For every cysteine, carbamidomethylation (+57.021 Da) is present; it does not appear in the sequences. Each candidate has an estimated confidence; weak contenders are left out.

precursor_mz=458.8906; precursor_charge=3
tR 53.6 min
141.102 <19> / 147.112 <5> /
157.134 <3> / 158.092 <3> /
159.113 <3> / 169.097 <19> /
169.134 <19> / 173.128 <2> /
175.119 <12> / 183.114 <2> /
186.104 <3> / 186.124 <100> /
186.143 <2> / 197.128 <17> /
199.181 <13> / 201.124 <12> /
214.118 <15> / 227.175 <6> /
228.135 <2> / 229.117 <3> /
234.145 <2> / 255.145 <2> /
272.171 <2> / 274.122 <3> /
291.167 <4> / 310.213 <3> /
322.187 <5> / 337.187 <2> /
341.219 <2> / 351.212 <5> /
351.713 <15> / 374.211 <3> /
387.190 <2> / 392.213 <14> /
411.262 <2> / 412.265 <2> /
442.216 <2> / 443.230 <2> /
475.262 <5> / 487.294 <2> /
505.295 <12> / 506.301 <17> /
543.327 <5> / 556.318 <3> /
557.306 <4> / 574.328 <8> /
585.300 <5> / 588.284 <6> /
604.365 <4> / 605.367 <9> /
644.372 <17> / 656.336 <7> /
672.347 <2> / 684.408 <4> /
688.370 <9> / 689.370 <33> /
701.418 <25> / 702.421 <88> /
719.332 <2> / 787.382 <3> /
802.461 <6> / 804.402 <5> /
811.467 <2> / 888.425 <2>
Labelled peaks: y1 (175.119), y2 (322.187), y4 (588.284), y5 (719.332), b5 (585.300), b6 (656.336), b7 (787.382), y1-NH3 (158.092), y3-NH3 (442.216), a2 (157.134), a5 (557.306)
First choice: AIRDEAMEHFR (confidence 90%)
Chemical formula: C58H91N19O18S
Calculated monoisotopic mass: 1373.6510 Da
Share of listed intensity explained: 8%
Neutral mass: 1373.650 Da
Residues whose order the peaks leave open: A1-E5, E8-H9
Probably mixed in: NVPVITGSK, charge 2, m/z 457.77; its peaks: y1 (147.112), b2 (214.118), y2 (234.145), y3 (291.167), y4 (392.213), y5 (505.295), y6 (604.365), y7 (701.418)

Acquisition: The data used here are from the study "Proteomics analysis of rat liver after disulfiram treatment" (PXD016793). The origin of the sample is Rattus norvegicus. Recorded for this sample: strain: Sprague-Dawley; material: liver; treatment: none (standard diet alone); dose: 0 mg/kg body weight; medium: standard diet; time: 12 weeks. The proteins were cleaved with trypsin. Instrument used: Q Exactive. Fragmentation used: HCD.